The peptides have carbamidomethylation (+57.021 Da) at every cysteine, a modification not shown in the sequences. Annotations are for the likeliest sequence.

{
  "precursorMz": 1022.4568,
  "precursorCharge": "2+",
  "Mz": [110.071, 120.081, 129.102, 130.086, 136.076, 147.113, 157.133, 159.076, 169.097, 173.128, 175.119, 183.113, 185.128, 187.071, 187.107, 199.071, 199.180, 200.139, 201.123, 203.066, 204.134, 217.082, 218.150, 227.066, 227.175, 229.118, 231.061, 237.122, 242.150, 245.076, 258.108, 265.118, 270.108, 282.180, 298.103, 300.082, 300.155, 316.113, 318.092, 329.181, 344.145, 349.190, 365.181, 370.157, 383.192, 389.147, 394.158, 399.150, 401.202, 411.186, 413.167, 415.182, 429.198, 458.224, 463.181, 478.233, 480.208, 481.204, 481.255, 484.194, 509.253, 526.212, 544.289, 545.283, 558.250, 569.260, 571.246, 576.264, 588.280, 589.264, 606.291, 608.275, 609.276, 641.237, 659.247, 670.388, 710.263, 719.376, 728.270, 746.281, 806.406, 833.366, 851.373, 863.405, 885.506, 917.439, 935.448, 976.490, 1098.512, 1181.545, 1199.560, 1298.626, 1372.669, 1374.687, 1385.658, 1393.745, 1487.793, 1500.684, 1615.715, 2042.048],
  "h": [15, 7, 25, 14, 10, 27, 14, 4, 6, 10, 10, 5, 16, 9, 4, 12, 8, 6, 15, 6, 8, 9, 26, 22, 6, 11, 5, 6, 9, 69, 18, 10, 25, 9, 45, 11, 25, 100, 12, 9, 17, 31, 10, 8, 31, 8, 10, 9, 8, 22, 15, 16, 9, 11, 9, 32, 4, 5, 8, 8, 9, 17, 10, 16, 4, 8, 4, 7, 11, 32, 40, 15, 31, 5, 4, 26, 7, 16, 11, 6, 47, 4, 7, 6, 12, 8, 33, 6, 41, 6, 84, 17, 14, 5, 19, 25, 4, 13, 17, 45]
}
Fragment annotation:
- 147.113: y(1)
- 218.150: y(2)
- 349.190: y(3)
- 478.233: y(4)
- 606.291: y(5)
- 719.376: y(6)
- 806.406: y(7)
- 935.448: y(8)
- 1098.512: y(9)
- 1199.560: y(10)
- 1298.626: y(11)
- 1385.658: y(12)
- 1500.684: y(13)
- 1615.715: y(14)
- 245.076: b(2)
- 316.113: b(3)
- 429.198: b(4)
- 659.247: b(6)
- 746.281: b(7)
- 129.102: y(1)-H2O
- 130.086: y(1)-NH3
- 200.139: y(2)-H2O
- 201.123: y(2)-NH3
- 588.280: y(5)-H2O
- 589.264: y(5)-NH3
- 917.439: y(8)-H2O
- 1181.545: y(10)-H2O
- 227.066: b(2)-H2O
- 298.103: b(3)-H2O
- 411.186: b(4)-H2O
- 526.212: b(5)-H2O
- 641.237: b(6)-H2O
- 728.270: b(7)-H2O
- 217.082: a(2)
- 401.202: a(4)
- 157.133: internal AL-CO
- 159.076: internal DA-CO
- 169.097: internal SV-H2O
- 185.128: internal AL
- 187.071: internal DA
- 187.107: internal SV
- 203.066: internal DS
- 229.118: internal LD
- 231.061: internal DD
- 237.122: internal TY-CO
- 242.150: internal IQ
- 258.108: internal QE
- 265.118: internal TY
- 300.082: internal DDS-H2O
- 300.155: internal DAL
- 318.092: internal DDS
- 329.181: internal SIQ
- 344.145: internal LDD
- 389.147: internal QEM
- 394.158: internal TYE
- 415.182: internal DALD
- 458.224: internal ESIQ
- 136.076: imm(Y)
Candidate sequences:
1) EDALDDSVTYESIQEMAK | near certain
Chemical formula: C85H134N20O36S
Precursor mass error: +0.0 ppm
Cleavages seen: 16 of 17
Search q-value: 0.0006
Organism: Spodoptera frugiperda
Precursor neutral mass: 2042.899 Da
Residues whose order the peaks leave open: E1-D2

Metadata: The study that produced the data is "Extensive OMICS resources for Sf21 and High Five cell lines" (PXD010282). The study covers Spodoptera frugiperda and Trichoplusia ni. Recorded for this sample: strain: Sf21; material: cells; extract: tryptic peptides, high pH reversed-phase prefractionated; method: MaxQuant Andromeda peak list, HCD FTMS. Protease for the digest: trypsin. Note that fragments of known charge are reported as if singly charged.